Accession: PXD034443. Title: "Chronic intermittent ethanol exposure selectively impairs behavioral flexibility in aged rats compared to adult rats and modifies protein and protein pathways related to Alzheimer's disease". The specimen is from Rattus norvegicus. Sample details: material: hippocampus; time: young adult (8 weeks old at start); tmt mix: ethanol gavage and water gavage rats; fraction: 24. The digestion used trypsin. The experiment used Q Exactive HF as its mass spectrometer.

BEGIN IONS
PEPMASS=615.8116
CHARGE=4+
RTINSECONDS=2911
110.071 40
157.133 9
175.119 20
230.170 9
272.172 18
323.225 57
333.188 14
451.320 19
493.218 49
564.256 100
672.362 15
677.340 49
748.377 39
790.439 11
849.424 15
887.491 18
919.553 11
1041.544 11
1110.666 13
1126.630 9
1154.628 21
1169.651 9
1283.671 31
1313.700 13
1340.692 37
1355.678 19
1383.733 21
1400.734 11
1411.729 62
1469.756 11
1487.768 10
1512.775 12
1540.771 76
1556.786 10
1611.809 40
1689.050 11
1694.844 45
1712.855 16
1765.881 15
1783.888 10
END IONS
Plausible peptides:
  (tmtpro)-PSHQTWLEGAEATALAC(cam)SAR | 99%
PTMs: a TMTpro tag on the N-terminus and carbamidomethylation on C17
Molecular formula: C99[13C]7H167N29[15N]2O34S
Monoisotopic mass: 2459.2188 Da
Matched intensity: 73%
Cleavages seen: 13 of 19
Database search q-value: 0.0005
From protein: Intercellular adhesion molecule 5 (Icam5, D4A435)
Location: 673-692
Termini: one end was not made by the enzyme
Order not shown by the fragments: P1-W6, S18-A19
Fragment ions: 110.071 (imm(H)), 175.119 (y1+), 333.188 (y3+), 493.218 (y4+), 564.256 (y5+), 677.340 (y6+), 748.377 (y7+), 849.424 (y8+), 1041.544 (b6+), 1126.630 (a7+), 1154.628 (b7+), 1283.671 (b8+), 1340.692 (b9+), 1383.733 (a10+), 1411.729 (b10+), 1512.775 (a11+), 1540.771 (b11+), 1611.809 (b12+), 1694.844 (b13-H2O+), 1712.855 (b13+), 1765.881 (b14-H2O+), 1783.888 (b14+)